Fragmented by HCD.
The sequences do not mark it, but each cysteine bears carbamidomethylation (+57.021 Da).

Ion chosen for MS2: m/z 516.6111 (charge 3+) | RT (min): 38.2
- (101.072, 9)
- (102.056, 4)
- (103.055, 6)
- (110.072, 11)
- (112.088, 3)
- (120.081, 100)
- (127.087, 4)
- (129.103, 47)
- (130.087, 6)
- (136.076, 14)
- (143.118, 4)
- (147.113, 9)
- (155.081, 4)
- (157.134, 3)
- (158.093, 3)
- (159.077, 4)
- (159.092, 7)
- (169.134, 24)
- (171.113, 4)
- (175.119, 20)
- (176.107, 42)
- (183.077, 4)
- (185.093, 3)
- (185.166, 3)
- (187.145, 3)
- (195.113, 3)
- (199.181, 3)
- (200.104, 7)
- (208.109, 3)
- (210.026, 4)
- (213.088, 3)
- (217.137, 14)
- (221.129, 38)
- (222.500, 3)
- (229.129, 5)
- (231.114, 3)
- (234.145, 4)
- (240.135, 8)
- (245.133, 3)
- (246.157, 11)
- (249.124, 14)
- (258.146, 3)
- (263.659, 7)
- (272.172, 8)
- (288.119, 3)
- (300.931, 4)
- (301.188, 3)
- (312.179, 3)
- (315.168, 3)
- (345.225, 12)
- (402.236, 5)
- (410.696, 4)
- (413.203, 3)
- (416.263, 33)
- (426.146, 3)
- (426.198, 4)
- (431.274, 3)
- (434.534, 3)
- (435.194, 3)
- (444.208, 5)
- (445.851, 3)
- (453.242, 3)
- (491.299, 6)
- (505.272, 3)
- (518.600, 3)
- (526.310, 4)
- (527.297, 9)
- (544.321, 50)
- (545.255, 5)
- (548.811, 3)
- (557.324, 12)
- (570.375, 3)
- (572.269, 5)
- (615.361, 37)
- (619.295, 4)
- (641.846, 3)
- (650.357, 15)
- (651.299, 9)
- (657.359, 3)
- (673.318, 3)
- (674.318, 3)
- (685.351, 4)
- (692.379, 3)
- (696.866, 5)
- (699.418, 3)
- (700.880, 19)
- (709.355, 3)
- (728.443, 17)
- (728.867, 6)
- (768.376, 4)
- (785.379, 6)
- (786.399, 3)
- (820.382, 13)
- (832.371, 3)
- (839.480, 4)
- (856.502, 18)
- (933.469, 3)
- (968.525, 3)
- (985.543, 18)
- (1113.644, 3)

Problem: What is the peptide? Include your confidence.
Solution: FTGEKEQLAQAVAR (confident)

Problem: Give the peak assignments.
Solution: imm(Q) (101.072), imm(E) (102.056), imm(R-NH3) (112.088), imm(F) (120.081), int AV-CO (143.118), y1-NH3 (158.093), int TG (159.077), int AV (171.113), y1 (175.119), int AQ (200.104), a2 (221.129), y2-NH3 (229.129), b2-H2O (231.114), int EK-H2O (240.135), y2 (246.157), b2 (249.124), int EK (258.146), int TGE (288.119), int GEK (315.168), y3 (345.225), b7(2+) (410.696), y4 (416.263), int GEKE (444.208), y5-NH3 (527.297), y5 (544.321), y10-NH3(2+) (548.811), y10(2+) (557.324), y6 (615.361), y12-NH3(2+) (641.846), y12(2+) (650.357), b6-H2O (674.318), y13(2+) (700.880), y7 (728.443), b7 (820.382), y8-NH3 (839.480), y8 (856.502), b8 (933.469), y9-NH3 (968.525), y9 (985.543), y10 (1113.644)

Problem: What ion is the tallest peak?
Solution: Assignment for m/z 120.081: imm(F), i.e. the immonium ion of phenylalanine.

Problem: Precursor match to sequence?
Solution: Expected m/z 516.6107; deviation +0.7 ppm.